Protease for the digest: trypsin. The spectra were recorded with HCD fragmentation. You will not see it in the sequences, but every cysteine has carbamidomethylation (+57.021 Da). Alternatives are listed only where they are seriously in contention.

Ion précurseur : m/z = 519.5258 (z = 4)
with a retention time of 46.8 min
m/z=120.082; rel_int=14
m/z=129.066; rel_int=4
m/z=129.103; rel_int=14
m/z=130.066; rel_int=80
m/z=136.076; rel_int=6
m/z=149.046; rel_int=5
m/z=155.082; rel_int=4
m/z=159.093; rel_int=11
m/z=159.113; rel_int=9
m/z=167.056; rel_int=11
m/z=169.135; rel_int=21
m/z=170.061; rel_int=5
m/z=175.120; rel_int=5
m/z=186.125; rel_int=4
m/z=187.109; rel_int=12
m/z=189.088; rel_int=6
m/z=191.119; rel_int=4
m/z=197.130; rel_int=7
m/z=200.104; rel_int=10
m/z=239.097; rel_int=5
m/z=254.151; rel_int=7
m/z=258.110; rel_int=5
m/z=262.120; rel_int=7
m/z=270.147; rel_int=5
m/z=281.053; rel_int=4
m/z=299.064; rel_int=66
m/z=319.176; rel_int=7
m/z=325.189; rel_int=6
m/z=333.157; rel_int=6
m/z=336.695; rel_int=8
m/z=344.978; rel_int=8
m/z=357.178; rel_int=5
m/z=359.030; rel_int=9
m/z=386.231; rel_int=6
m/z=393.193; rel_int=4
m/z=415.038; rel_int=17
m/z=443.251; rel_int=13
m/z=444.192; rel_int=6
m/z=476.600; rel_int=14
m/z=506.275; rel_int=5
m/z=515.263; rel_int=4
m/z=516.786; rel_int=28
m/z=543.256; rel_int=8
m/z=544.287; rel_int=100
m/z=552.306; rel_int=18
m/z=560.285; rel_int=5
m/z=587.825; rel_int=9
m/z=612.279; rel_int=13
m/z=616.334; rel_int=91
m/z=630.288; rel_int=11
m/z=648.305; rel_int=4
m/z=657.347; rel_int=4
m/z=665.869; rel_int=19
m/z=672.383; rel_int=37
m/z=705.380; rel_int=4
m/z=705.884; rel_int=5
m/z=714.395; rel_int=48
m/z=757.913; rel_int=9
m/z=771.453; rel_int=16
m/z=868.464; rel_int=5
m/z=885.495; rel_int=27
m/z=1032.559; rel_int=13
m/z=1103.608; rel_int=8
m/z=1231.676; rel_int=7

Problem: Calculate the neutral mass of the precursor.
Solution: The expression (m/z − 1.00728) × 4 evaluates to 2074.074 Da.

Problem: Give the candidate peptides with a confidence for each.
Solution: VSTSWSPVGAAFNVKPQGSR 99%

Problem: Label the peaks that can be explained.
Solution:
mz,ion
175.120,y1
319.176,y3
544.287,y5
672.383,y6
336.695,y6 2+
771.453,y7
386.231,y7 2+
885.495,y8
443.251,y8 2+
1032.559,y9
516.786,y9 2+
1103.608,y10
552.306,y10 2+
587.825,y11 2+
616.334,y12 2+
665.869,y13 2+
714.395,y14 2+
476.600,y14 3+
757.913,y15 2+
187.109,b2
648.305,b6
868.464,y8-NH3
705.884,y14-NH3 2+
270.147,b3-H2O
357.178,b4-H2O
543.256,b5-H2O
630.288,b6-H2O
159.113,a2
515.263,precursor-NH3 4+
129.066,GA internal
169.135,PV-CO internal
189.088,ST internal
197.130,PV internal
200.104,GAA internal
254.151,PVG internal
262.120,FN internal
325.189,PVGA internal
333.157,AFN internal
120.082,imm F
159.093,imm W

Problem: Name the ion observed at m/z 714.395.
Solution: m/z 714.395 is assigned as y14 2+, that is, the last 14 residues (PVGAAFNVKPQGSR), charge 2+.

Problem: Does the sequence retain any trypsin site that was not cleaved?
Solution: None present.

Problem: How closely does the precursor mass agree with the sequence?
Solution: Against the calculated m/z of 519.5222, the error is +7.0 ppm.

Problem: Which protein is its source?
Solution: Mitochondrial intermediate peptidase (MIPEP, Q99797), residues 36 to 55.